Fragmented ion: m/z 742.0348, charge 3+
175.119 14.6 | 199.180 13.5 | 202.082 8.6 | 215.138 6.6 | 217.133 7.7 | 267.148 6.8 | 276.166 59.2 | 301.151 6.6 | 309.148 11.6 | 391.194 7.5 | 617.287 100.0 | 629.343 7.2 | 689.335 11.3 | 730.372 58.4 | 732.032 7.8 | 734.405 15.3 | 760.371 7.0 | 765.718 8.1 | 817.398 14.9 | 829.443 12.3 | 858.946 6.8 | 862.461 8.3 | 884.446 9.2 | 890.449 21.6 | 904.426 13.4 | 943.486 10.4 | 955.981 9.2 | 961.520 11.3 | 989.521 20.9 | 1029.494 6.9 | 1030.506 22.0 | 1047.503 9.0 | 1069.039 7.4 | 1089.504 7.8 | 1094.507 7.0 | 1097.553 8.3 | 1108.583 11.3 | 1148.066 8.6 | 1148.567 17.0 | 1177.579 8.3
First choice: VSQGLNGDLYFSNVLPEDTR, firm
Mods: none; Formula: C97H150N26O34; Theoretical neutral mass: 2223.0808 Da; Precursor error: +0.8 ppm; Share of listed intensity explained: 57%; Cleavages seen: 10 of 19; Stretches of unproven order: V1-L9, P16-E17
Peak annotations:
mz,ion
175.12,y1
202.08,internal SN
276.17,y2
301.15,internal SNV
309.15,y5 2+
391.19,y3
617.29,y5
730.37,y6
829.44,y7
884.45,b9
943.49,y8
1029.49,b10-H2O
1030.51,y9
1047.50,b10
1177.58,y10

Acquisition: Organism(s): Mus musculus. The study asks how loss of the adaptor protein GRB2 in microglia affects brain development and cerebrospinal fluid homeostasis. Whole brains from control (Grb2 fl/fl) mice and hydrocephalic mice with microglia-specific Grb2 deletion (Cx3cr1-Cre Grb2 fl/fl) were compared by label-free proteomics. Experimental condition: material: whole brain; genotype: wild type (Grb2 fl/fl control). The digesting enzyme was trypsin. Recorded with HCD fragmentation (instrument: Q Exactive Plus).